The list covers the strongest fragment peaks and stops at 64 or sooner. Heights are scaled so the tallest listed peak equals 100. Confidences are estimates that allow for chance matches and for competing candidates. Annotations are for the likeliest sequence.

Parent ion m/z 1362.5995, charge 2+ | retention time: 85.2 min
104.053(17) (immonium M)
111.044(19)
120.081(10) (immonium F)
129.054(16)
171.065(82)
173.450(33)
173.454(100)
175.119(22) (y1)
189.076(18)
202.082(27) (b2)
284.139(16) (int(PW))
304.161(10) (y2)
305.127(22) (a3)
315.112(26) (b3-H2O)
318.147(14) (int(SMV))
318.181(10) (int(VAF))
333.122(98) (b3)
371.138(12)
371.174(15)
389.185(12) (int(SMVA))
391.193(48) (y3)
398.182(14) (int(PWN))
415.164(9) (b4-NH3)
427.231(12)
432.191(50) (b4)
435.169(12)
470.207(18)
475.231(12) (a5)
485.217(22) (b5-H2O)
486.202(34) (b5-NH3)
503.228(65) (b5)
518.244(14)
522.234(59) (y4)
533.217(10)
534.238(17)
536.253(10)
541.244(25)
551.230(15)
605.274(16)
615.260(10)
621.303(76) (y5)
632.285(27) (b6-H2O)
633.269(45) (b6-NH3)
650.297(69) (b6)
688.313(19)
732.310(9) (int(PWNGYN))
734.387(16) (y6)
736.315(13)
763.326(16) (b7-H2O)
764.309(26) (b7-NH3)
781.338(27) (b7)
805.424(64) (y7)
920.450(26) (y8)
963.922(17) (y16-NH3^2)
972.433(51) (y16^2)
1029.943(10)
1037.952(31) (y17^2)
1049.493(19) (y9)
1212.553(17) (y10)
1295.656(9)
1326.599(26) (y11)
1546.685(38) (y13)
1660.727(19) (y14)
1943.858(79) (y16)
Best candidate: NSMVAFMPWNGYNYEDAIVMSER (99%)
PTMs: none; Monoisotopic mass: 2723.1818 Da; Precursor mass error: +1.0 ppm; Species: Sulfurospirillum multivorans; Observed mass: 2723.184 Da; Residues the ladder does not order: N1-S2, P8-W9, G11-Y12

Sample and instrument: Organisms in this study: Sulfurospirillum multivorans and Sulfurospirillum cavolei NBRC 109482. Proteomics of Sulfurospirillum multivorans and Sulfurospirillum cavolei to study fermentative hydrogen production. Cells were grown on pyruvate alone (fermentation) or pyruvate with fumarate as electron acceptor (respiration), and their proteomes were compared to identify the hydrogenase and enzymes involved in fermentation. The sample: material: cells; extract: crude extract, short SDS gel cleanup. Digested with trypsin. For these measurements the instrument was Orbitrap Fusion and fragmentation was done by HCD.